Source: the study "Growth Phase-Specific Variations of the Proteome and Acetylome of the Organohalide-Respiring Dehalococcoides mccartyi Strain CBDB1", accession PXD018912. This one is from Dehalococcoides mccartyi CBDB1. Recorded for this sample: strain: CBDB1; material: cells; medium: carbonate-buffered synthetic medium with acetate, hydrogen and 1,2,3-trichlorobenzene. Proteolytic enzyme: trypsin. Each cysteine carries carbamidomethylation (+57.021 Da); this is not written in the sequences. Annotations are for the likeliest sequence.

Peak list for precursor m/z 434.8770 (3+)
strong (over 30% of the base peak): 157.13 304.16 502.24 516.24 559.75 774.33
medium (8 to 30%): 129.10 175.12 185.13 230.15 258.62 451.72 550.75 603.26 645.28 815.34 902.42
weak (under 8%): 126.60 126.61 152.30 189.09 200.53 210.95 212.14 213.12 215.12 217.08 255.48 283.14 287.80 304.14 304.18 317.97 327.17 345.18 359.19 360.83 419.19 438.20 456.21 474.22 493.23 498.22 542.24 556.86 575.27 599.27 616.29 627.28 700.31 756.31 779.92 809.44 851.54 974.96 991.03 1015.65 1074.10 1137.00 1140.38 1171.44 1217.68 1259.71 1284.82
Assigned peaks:
175.12,y1 +R
304.16,y2 +E
419.19,y3 +D
516.24,y4 +P
258.62,y4 2+
645.28,y5 +E
774.33,y6 +E
902.42,y7 +K
451.72,y7 2+
502.24,y8 2+ +T
559.75,y9 2+ +D
616.29,y10 2+ +I
185.13,b2 +AI
627.28,y5-H2O
756.31,y6-H2O
493.23,y8-H2O 2+
550.75,y9-H2O 2+
157.13,a2
189.09,internal DT-CO
212.14,internal TK-H2O
217.08,internal DT
230.15,internal TK
327.17,internal DTK-H2O
345.18,internal DTK
359.19,internal TKE
474.22,internal DTKE
First choice: AIDTKEEPDER (99%)
Modifications: none | Share of listed intensity explained: 78% | Backbone bonds with an ion: 10 of 10 | Protein match: Type I-E CRISPR-associated protein Cas7/Cse4/CasC (cbdbA1520, A0A916KN74) | Position in protein: 79-89 | Protein's organism: Dehalococcoides mccartyi | Stretches of unproven order: none